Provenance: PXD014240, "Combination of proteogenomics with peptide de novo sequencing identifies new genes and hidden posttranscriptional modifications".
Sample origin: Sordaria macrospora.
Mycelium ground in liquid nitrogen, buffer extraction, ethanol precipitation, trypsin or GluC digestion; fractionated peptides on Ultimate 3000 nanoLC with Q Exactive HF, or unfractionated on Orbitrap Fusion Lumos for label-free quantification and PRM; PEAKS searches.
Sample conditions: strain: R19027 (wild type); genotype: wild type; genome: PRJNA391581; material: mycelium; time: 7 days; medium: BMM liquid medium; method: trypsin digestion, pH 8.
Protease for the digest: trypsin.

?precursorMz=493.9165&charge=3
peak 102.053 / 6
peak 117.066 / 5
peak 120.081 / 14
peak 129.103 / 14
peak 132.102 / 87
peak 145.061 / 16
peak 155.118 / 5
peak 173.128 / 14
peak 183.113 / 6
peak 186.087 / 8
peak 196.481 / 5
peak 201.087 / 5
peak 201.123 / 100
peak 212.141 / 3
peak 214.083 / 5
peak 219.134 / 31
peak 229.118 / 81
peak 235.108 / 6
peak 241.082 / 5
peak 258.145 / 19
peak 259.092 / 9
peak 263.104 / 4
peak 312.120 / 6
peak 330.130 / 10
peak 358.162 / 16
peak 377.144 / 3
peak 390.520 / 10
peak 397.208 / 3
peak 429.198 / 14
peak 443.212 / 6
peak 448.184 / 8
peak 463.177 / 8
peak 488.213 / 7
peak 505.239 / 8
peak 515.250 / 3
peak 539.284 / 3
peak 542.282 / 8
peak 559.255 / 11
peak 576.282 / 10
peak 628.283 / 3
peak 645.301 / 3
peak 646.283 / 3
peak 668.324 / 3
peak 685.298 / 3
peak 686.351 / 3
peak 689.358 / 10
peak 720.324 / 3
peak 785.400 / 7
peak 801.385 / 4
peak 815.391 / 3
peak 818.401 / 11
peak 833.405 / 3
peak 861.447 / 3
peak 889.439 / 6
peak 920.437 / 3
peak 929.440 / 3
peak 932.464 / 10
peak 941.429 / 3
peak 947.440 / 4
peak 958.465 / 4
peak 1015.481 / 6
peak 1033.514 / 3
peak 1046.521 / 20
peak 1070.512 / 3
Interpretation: VEEALKDFNASGSL (confidence 99%)
Mods: none
Precursor error: +1.6 ppm
Share of listed intensity explained: 72%
Bonds covered: 9 of 13
Measured neutral mass: 1478.728 Da
Fragment ions:
mz,ion
201.123,a2+
132.102,y1+
229.118,b2+
219.134,y2+
1046.521,b9+
258.145,y3-H2O+
145.061,internal-SG
358.162,b3+
429.198,b4+
120.081,immonium F
330.130,internal-EEA
932.464,b8+
259.092,internal-EE
542.282,b5+
448.184,internal-DFNA
505.239,internal-KDFN
186.087,internal-NA
785.400,b7+
235.108,internal-DF-CO
443.212,internal-EEAL
312.120,internal-EEA-H2O
117.066,internal-SG-CO
241.082,internal-EE-H2O
201.087,internal-EA
263.104,internal-DF
377.144,internal-DFN
515.250,b9-NH3++
920.437,y9-H2O+